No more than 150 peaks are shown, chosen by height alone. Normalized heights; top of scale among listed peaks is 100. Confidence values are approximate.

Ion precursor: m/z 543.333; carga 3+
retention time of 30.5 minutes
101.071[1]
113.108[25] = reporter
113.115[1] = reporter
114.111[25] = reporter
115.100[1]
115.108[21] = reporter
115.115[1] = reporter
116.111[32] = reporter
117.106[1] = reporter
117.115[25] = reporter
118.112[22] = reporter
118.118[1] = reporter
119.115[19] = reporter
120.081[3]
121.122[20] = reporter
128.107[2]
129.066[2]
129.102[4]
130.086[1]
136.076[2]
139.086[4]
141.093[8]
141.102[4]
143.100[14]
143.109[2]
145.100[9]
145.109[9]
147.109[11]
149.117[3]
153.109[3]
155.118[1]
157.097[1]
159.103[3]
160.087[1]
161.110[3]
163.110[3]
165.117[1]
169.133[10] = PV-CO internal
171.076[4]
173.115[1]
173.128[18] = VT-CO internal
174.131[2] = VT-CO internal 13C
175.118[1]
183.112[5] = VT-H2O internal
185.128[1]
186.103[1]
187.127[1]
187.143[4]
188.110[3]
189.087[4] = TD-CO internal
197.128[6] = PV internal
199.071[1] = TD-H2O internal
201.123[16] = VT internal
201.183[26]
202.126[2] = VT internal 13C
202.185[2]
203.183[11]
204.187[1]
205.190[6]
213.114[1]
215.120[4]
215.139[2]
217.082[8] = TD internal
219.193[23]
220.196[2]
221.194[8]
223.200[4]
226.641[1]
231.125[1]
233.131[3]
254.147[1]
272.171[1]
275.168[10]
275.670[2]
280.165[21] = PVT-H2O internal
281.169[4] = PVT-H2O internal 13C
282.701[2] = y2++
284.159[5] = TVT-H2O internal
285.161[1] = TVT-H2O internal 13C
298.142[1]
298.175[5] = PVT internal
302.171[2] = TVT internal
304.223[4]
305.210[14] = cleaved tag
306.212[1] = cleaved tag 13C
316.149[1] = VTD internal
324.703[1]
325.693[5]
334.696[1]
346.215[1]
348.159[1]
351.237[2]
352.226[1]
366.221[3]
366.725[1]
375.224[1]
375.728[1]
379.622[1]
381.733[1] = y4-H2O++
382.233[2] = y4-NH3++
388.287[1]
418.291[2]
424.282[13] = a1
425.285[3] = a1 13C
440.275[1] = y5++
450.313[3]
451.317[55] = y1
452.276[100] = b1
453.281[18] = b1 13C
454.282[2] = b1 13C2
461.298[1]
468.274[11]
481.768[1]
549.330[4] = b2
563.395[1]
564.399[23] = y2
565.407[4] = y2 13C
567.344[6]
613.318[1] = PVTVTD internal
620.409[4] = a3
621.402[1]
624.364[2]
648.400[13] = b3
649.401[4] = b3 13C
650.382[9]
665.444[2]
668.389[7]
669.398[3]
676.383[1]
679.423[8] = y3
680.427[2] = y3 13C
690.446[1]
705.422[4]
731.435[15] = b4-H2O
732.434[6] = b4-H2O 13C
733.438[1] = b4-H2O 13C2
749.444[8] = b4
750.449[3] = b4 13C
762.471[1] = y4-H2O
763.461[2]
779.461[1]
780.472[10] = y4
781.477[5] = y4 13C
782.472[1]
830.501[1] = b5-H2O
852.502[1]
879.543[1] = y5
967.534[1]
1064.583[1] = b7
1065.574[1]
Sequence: (+304.21)-FPVTVTDIK(+304.21) (0.99)
Modifications: an iTRAQ 8-plex tag on the N-terminus and an iTRAQ 8-plex tag on K9
Molecular formula: C62[13C]14H126N16[15N]2O20
Organism: Microcystis aeruginosa
Observed mass: 1626.977 Da
Residues whose order the peaks leave open: none

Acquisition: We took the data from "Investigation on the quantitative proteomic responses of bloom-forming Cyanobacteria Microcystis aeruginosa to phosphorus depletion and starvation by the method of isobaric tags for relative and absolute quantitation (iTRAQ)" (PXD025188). The sample material stems from Microcystis aeruginosa. Sample details: strain: FACHB-905; material: cells; medium: BG-11 with varied phosphorus; time: 7 days; mixed conditions: phosphorus 5.4 mg/L (2 replicates), 0.054 mg/L (3 replicates), 0 mg/L (3 replicates); fraction: SCX fraction 5. Enzymatic digestion was performed using trypsin. Instrument and fragmentation method: Q Exactive HF, HCD.